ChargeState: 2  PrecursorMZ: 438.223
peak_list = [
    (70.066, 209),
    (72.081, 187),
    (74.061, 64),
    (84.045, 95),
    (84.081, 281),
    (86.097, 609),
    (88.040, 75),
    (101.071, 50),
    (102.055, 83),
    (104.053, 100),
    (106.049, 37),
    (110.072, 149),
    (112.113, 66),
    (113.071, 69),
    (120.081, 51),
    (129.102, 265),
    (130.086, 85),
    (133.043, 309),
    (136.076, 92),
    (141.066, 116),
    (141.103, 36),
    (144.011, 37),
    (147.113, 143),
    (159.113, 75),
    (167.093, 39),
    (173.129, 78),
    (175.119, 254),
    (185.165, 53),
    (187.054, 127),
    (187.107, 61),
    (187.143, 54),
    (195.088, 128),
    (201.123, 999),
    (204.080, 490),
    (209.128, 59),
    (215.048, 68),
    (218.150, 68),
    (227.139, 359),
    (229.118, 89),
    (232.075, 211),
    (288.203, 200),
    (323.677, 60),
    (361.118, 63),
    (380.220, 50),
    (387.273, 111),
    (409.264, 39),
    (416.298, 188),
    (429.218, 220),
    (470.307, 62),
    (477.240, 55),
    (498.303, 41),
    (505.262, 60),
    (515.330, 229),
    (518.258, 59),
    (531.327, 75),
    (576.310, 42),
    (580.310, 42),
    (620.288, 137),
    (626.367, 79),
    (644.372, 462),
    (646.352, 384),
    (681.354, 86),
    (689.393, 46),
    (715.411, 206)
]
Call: C(cam)AEQVLR 0.99
Modified residues: carbamidomethylation on C1
Cleavages seen: 6 of 6
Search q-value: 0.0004
Fragment assignments: 175.119 = y1 | 288.203 = y2 | 387.273 = y3 | 515.330 = y4 | 644.372 = y5 | 715.411 = y6 | 232.075 = b2 | 361.118 = b3 | 498.303 = y4-NH3 | 626.367 = y5-H2O | 133.043 = a1 | 204.080 = a2 | 429.218 = p-H2O++ | 72.081 = immonium V | 84.045 = immonium E-H2O | 86.097 = immonium L/I | 101.071 = immonium Q | 102.055 = immonium E

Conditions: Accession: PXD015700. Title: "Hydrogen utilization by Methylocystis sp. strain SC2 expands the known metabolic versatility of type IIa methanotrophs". Taxonomy: Methylocystis hydrogenophila. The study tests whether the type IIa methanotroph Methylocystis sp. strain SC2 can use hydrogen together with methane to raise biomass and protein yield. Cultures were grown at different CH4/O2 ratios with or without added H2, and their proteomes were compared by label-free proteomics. Proteins were proteolysed with trypsin. Instrument of acquisition: Q Exactive.